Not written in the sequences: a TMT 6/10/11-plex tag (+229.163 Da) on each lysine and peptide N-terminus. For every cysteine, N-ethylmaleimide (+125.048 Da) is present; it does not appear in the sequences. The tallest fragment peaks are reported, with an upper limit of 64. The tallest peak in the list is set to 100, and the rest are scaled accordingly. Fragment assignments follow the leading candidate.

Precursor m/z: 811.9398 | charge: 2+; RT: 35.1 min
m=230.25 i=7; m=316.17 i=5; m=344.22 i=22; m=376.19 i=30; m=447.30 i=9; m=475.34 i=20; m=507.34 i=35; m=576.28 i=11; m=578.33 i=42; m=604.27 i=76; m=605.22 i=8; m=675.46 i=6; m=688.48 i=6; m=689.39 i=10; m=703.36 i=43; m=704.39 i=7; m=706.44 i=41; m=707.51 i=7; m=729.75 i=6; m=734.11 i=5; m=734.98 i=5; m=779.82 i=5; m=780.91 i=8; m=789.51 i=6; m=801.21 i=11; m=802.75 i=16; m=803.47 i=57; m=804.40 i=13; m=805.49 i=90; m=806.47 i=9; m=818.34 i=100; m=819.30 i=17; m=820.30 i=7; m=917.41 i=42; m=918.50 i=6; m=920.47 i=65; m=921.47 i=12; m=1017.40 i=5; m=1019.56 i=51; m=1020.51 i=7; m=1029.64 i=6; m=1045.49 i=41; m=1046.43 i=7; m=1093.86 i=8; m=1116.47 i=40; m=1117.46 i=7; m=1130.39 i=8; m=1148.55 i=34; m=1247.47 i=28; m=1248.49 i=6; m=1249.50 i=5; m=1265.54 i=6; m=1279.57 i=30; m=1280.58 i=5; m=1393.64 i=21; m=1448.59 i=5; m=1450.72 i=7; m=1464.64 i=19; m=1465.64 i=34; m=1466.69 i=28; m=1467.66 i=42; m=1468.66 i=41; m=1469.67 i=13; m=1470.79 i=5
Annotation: y_1 +K = 376.19 | y_2 +M = 507.34 | y_3 +A = 578.33 | y_4 +Q = 706.44 | y_5 +V = 805.49 | y_6 +D = 920.47 | y_7 +V = 1019.56 | y_8 +E = 1148.55 | y_9 +M = 1279.57 | b_1 +N = 344.22 | b_2 +M = 475.34 | b_3 +E = 604.27 | b_4 +V = 703.36 | b_5 +D = 818.34 | b_6 +V = 917.41 | b_7 +Q = 1045.49 | b_8 +A = 1116.47 | b_9 +M = 1247.47 | y_4-18 = 688.48 | y_4-17 = 689.39 | a_1 = 316.17 | a_2 = 447.30 | a_3 = 576.28 | a_4 = 675.46 | a_7 = 1017.40 | precursor-18(2+) = 802.75 | b_3 M+1 = 605.22 | b_4 M+1 = 704.39 | y_4 M+1 = 707.51 | y_5 M+1 = 806.47 | b_5 M+1 = 819.30 | b_6 M+1 = 918.50 | y_6 M+1 = 921.47 | y_7 M+1 = 1020.51 | b_7 M+1 = 1046.43 | b_8 M+1 = 1117.46 | b_9 M+1 = 1248.49 | y_9 M+1 = 1280.58
Interpretation: NMEVDVQAMK - 0.99
Mods: only the fixed ones
Formula: C63[13C]8H121N15[15N]2O21S2
Precursor mass error: +4.7 ppm
Matched intensity: 72%
Bond coverage: 9 of 9
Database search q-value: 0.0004
Protein's organism: Mus musculus
Precursor neutral mass: 1621.865 Da
Order not fixed by the main ion series: none

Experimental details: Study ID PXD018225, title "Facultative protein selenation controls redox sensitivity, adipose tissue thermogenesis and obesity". Sample: Mus musculus. The digest was prepared with trypsin. The instrument was LTQ Orbitrap Velos, and the fragmentation method was CID. Fragments were measured at unit resolution, so match them within 0.5 m/z.